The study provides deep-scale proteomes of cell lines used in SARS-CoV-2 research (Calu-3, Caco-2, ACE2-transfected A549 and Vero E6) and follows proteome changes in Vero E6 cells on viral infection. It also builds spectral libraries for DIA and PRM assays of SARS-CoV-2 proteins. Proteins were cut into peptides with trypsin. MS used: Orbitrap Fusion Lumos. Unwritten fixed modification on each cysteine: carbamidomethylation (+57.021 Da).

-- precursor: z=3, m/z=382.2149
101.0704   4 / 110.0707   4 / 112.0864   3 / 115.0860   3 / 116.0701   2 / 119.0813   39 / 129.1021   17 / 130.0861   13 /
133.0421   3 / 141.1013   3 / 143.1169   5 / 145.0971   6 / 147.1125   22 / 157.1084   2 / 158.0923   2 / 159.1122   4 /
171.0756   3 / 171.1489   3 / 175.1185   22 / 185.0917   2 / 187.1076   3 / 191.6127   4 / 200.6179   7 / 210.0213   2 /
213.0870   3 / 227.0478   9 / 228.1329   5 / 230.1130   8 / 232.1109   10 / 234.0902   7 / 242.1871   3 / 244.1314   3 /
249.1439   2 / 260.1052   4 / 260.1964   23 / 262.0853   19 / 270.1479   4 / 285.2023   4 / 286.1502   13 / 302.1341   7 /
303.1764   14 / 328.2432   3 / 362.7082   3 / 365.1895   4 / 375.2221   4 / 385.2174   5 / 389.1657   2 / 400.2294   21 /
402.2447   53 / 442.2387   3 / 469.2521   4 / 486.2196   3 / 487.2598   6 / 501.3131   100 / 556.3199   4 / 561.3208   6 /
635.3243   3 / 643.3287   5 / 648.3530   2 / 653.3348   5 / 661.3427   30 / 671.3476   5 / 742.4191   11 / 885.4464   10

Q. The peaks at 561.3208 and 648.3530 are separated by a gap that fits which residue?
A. The interval measures 87.0322 and matches serine (S), residue mass 87.0320.

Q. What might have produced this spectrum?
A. RKDPSSVDIK
Posterior probability: 99%

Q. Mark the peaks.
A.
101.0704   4 none / 110.0707   4 none / 112.0864   3 imm. R-NH3 / 115.0860   3 none / 116.0701   2 none / 119.0813   39 none / 129.1021   17 y1-H2O / 130.0861   13 y1-NH3 /
133.0421   3 none / 141.1013   3 none / 143.1169   5 none / 145.0971   6 none / 147.1125   22 y1 / 157.1084   2 none / 158.0923   2 none / 159.1122   4 none /
171.0756   3 none / 171.1489   3 none / 175.1185   22 none / 185.0917   2 none / 187.1076   3 none / 191.6127   4 b3-H2O 2+ / 200.6179   7 b3 2+ / 210.0213   2 none /
213.0870   3 none / 227.0478   9 none / 228.1329   5 none / 230.1130   8 none / 232.1109   10 none / 234.0902   7 none / 242.1871   3 y2-H2O / 244.1314   3 none /
249.1439   2 b4 2+ / 260.1052   4 none / 260.1964   23 y2 / 262.0853   19 none / 270.1479   4 none / 285.2023   4 b2 / 286.1502   13 none / 302.1341   7 int SVD /
303.1764   14 none / 328.2432   3 none / 362.7082   3 none / 365.1895   4 none / 375.2221   4 y3 / 385.2174   5 none / 389.1657   2 int SSVD / 400.2294   21 b3 /
402.2447   53 none / 442.2387   3 none / 469.2521   4 none / 486.2196   3 int PSSVD / 487.2598   6 none / 501.3131   100 none / 556.3199   4 none / 561.3208   6 y5 /
635.3243   3 none / 643.3287   5 none / 648.3530   2 y6 / 653.3348   5 b6-H2O / 661.3427   30 none / 671.3476   5 b6 / 742.4191   11 none / 885.4464   10 b8

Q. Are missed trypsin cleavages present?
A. n = 2; after R1 and K2.

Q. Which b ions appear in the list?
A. b2, b3, b4, b6 and b8.

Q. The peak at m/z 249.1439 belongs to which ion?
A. m/z: 249.1439 | Ion: b4 2+ | Description: the first 4 residues (RKDP), charge 2+